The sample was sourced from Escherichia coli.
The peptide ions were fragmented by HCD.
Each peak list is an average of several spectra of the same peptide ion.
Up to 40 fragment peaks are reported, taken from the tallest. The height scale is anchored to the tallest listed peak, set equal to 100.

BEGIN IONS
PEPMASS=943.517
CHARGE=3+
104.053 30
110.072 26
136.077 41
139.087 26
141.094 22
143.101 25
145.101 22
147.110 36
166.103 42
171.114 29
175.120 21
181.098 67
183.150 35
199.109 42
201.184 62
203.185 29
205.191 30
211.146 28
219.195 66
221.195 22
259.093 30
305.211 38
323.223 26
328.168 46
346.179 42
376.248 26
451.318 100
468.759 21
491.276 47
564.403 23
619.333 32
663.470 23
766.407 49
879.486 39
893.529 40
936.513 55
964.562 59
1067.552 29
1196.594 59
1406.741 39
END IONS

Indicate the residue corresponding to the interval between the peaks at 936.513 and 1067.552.
It works out to 131.039, which fits methionine (M) (residue mass 131.040).

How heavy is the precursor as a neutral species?
Mass (neutral) 2827.529 Da, computed as (m/z − 1.00728) × 3.

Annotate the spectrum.
104.053 immonium M, 171.114 int LG, 181.098 int PT-18, 183.150 int PL-28, 199.109 int PT, 211.146 int PL, 305.211 tag ion, 328.168 int PTF-18, 346.179 int PTF, 376.248 b1, 451.318 y1, 491.276 b2, 564.403 y2, 619.333 b3, 663.470 y3, 766.407 b4, 879.486 b5, 893.529 y5, 936.513 b6, 964.562 y6, 1067.552 b7, 1196.594 b8, 1406.741 b10

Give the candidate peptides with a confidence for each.
- [iTRAQ8plex]-AN[Deamidated]QFLGMEPLPTFIAN[Deamidated]DVIK[iTRAQ8plex] - 99%

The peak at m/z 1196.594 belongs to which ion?
That peak, m/z 1196.594, is b8: the first 8 residues (ANQFLGME), charge 1+.

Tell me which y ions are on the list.
y1, y2, y3, y5 and y6.

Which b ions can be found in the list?
b1, b2, b3, b4, b5, b6, b7, b8 and b10.

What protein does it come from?
NADPH:quinone oxidoreductase MdaB (mdaB, P0AEY5), residues 154 to 173.